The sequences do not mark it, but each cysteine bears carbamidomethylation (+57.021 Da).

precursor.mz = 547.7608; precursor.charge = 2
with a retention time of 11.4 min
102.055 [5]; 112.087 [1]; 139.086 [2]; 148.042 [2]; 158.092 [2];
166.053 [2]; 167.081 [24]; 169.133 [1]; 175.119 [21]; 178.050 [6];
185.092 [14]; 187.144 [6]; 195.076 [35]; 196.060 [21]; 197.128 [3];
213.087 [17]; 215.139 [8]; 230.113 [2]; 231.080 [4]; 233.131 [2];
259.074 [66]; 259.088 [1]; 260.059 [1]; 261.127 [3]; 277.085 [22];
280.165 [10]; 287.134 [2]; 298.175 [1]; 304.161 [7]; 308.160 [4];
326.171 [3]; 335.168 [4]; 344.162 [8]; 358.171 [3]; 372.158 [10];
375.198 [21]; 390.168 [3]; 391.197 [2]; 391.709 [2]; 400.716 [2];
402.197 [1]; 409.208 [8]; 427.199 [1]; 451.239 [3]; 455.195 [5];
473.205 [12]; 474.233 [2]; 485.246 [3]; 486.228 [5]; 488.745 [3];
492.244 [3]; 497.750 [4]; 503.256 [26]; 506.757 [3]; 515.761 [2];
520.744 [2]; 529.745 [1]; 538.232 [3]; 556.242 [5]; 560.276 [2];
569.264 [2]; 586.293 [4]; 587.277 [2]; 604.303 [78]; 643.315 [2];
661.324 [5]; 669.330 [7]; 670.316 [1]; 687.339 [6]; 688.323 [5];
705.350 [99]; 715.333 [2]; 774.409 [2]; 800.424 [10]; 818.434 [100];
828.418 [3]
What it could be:
- EM[Oxidation]LTTQAER (high)
Modifications: oxidation on M2 | Precursor error: -0.3 ppm | Explained intensity: 73% | Backbone bonds with an ion: 7 of 8 | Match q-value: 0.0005 | Taxon: Homo sapiens | Neutral mass: 1093.507 Da | Order not shown by the fragments: E1-M2
Marked peaks: [(818.434, "y7"), (705.350, "y6"), (604.303, "y5"), (259.074, "b2-18"), (503.256, "y4"), (277.085, "b2"), (175.119, "y1"), (375.198, "y3"), (213.087, "b2-64"), (473.205, "b4-18"), (372.158, "b3-18"), (800.424, "y7-18"), (215.139, "internal LT"), (304.161, "y2"), (687.339, "y6-18"), (187.144, "internal LT-28"), (688.323, "y6-17"), (486.228, "y4-17"), (102.055, "a1"), (586.293, "y5-18"), (197.128, "internal LT-18"), (485.246, "y4-18"), (358.171, "y3-17"), (326.171, "b3-64"), (390.168, "b3"), (261.127, "internal M[Oxidation]L"), (233.131, "internal M[Oxidation]L-28"), (587.277, "y5-17"), (474.233, "y8-18(2+)"), (230.113, "internal TQ"), (400.716, "y7-18(2+)"), (158.092, "y1-17"), (287.134, "y2-17"), (515.761, "parent-64(2+)"), (402.197, "internal TTQA"), (112.087, "imm R-17")]

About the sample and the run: Sample origin: Homo sapiens. Sample details: material: right atrium biopsy; clinical group: mitral valve regurgitation; fraction: 4. Enzymatic digestion was performed using trypsin. Fragmentation by HCD; spectra measured on Q Exactive.